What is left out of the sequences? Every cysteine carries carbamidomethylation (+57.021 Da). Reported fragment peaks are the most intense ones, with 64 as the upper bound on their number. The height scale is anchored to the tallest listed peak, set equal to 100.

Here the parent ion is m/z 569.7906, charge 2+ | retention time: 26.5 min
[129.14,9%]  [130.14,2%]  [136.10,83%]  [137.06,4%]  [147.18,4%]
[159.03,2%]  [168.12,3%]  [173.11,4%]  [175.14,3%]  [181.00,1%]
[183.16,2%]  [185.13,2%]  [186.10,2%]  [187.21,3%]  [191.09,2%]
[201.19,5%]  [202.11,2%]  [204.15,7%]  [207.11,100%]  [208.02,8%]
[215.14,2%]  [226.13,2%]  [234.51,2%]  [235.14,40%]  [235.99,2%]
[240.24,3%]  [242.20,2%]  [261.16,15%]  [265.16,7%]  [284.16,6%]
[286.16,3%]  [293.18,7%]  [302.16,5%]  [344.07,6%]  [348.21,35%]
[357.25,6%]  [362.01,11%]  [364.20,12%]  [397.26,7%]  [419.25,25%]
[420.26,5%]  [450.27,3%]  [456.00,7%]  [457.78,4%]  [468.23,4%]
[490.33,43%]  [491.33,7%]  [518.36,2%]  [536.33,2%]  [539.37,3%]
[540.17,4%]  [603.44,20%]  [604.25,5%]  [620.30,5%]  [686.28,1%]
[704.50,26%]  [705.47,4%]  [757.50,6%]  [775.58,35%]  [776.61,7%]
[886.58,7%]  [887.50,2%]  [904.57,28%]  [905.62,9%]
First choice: AYEATIAASGGK (confidence 99%)
Mods: none | Formula: C49H79N13O18 | Share of listed intensity explained: 78% | Cleavages seen: 10 of 11 | Protein: Glucan endo-1,3-beta-glucosidase eglC (FOXG_06041, A0A0J9UVY2) | Residues: 225-236 | Protein's organism: Fusarium oxysporum | Order taken from the database: A1-Y2
Fragment assignments: 147.18 y1 +K, 204.15 y2 +G, 261.16 y3 +G, 348.21 y4 +S, 419.25 y5 +A, 490.33 y6 +A, 603.44 y7 +I, 704.50 y8 +T, 775.58 y9 +A, 904.57 y10 +E, 235.14 b2 +AY, 364.20 b3 +E, 129.14 y1-H2O, 187.21 y2-NH3, 757.50 y9-H2O, 886.58 y10-H2O, 207.11 a2, 136.10 immonium Y, 420.26 y5 iso1, 491.33 y6 iso1, 604.25 y7 iso1, 705.47 y8 iso1, 776.61 y9 iso1, 905.62 y10 iso1

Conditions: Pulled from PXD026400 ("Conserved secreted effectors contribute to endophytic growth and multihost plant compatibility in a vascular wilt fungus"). This one is from Fusarium oxysporum f. sp. lycopersici 4287. The study looks for fungal effectors (Early Root Compatibility effectors) that Fusarium oxysporum secretes during early growth on host and non-host plant roots. Secreted proteins were profiled by LC-MS/MS from apoplastic fluid of infected tomato roots or from fungal culture filtrate. Only one run, likely a culture filtrate sample, is included here. The sample: strain: 4287; extract: secreted proteins, 3 kDa cutoff concentrate, in-gel trypsin digest. Peptides were generated by digestion with trypsin. The mass spectrometer was LTQ Orbitrap Elite. Fragments were measured at unit resolution, so match them within 0.5 m/z.